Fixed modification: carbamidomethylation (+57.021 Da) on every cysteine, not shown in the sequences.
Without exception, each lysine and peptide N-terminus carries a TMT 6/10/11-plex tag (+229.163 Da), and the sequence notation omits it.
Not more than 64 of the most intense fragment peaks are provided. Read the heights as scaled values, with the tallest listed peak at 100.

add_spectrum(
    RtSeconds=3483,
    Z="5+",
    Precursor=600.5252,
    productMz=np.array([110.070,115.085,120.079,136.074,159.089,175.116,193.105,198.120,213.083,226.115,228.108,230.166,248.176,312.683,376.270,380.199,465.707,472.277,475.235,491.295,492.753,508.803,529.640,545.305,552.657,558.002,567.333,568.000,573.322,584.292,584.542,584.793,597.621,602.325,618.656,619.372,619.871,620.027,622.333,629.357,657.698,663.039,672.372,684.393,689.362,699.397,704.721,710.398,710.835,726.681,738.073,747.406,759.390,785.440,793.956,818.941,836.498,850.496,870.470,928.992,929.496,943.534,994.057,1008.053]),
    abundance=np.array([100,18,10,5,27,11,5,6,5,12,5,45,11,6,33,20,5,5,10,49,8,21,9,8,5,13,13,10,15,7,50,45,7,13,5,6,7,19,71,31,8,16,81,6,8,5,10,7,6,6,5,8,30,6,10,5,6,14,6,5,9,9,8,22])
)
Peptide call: KTVNDELRATIWEPQHMDK [near certain]
Chemical formula: C124[13C]12H219N32[15N]3O38S; Mass error: -13.9 ppm; Backbone bonds with an ion: 12 of 18; Protein match: Protein EFR3 homolog A (Efr3a, Q8BG67); Location: 178-196; Protein's organism: Mus musculus; Neutral mass: 2997.590 Da
What each peak is: 376.270 = y1 | 491.295 = y2 | 622.333 = y3 | 759.390 = y4 | 380.199 = y4^2 | 492.753 = y6^2 | 618.656 = y13^3 | 508.803 = b5^2 | 573.322 = b6^2 | 472.277 = b8^3 | 793.956 = b10^2 | 529.640 = b10^3 | 850.496 = b11^2 | 567.333 = b11^3 | 943.534 = b12^2 | 629.357 = b12^3 | 1008.053 = b13^2 | 672.372 = b13^3 | 704.721 = b14^3 | 747.406 = b15^3 | 699.397 = b8-NH3^2 | 785.440 = b10-NH3^2 | 198.120 = internal PQ-CO | 226.115 = internal PQ | 110.070 = H immonium | 159.089 = W immonium | 230.166 = tag ion

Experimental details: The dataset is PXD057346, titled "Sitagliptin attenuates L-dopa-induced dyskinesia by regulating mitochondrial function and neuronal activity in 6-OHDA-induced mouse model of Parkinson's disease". The material is from Mus musculus. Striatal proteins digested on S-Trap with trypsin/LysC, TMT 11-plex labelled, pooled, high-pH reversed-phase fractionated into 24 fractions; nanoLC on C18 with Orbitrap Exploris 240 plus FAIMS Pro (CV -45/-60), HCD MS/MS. The proteins had been digested by trypsin. Run on Orbitrap Exploris 240, fragmented with HCD.